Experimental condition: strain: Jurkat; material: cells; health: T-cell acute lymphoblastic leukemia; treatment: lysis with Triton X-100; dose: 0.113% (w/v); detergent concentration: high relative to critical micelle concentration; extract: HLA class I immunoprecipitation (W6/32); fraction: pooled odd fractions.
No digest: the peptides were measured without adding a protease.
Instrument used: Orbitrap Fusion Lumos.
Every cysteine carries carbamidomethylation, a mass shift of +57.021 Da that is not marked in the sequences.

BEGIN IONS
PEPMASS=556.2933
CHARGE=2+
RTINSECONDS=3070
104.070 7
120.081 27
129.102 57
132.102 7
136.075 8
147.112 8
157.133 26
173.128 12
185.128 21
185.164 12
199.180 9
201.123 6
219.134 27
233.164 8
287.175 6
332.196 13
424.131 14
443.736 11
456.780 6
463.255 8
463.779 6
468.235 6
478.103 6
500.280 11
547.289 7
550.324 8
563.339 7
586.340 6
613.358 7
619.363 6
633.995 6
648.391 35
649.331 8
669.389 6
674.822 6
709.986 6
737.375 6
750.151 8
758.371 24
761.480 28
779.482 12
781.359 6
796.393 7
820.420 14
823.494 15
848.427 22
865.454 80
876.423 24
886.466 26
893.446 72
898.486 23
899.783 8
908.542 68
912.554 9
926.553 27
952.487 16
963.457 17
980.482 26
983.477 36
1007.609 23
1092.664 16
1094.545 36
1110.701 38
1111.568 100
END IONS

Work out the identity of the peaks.
imm. F	120.08
y1	132.10
imm. Y	136.08
y2-H2O	201.12
y2	219.13
y4	463.26
prec-H2O++	547.29
b5	649.33
y7	820.42
a7	865.45
b7-NH3	876.42
b7	893.45
a8	952.49
b8-NH3	963.46
b8	980.48
y8	983.48

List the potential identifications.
{"KYKDNPFSL": "99%"}

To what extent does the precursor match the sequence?
theoretical_mz=556.2928; error=+1.0 ppm.

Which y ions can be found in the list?
y1, y2, y4, y7 and y8.

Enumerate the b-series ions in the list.
b5, b7 and b8.